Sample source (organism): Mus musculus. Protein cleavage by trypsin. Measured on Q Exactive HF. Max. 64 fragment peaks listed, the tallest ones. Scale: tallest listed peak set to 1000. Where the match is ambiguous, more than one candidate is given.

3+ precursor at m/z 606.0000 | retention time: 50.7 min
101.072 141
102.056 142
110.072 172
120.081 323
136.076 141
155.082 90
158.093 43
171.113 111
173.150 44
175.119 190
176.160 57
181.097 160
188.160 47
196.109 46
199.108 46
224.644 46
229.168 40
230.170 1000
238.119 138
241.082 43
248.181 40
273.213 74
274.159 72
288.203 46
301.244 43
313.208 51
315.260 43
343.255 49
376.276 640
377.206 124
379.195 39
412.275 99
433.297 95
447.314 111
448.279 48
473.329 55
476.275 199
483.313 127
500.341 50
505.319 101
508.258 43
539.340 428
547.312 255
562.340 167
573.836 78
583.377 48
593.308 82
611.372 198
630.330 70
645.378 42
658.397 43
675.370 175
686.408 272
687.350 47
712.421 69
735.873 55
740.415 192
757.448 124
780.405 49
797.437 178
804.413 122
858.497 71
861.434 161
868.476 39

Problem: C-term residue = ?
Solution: K, lysine.

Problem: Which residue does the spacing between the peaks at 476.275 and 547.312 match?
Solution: Observed difference: 71.037. Matching residue: alanine (A). Residue mass: 71.037.

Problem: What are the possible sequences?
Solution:
- (tmt)-M(ox)VAQEGPTAFYK(tmt): 99%

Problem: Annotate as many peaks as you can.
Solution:
- 101.072: Q immonium
- 102.056: E immonium
- 120.081: F immonium
- 136.076: Y immonium
- 155.082: internal GP
- 171.113: internal VA
- 181.097: internal PT-H2O
- 199.108: internal PT
- 230.170: cleaved tag
- 376.276: y1
- 377.206: b1
- 412.275: b2-CH4SO
- 448.279: a2
- 476.275: b2
- 483.313: b3-CH4SO
- 539.340: y2
- 547.312: b3
- 611.372: b4-CH4SO
- 675.370: b4
- 686.408: y3
- 740.415: y4-NH3
- 757.448: y4
- 797.437: b6-CH4SO
- 804.413: b5
- 858.497: y5
- 861.434: b6

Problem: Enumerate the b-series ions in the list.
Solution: b1, b2, b3, b4, b5 and b6.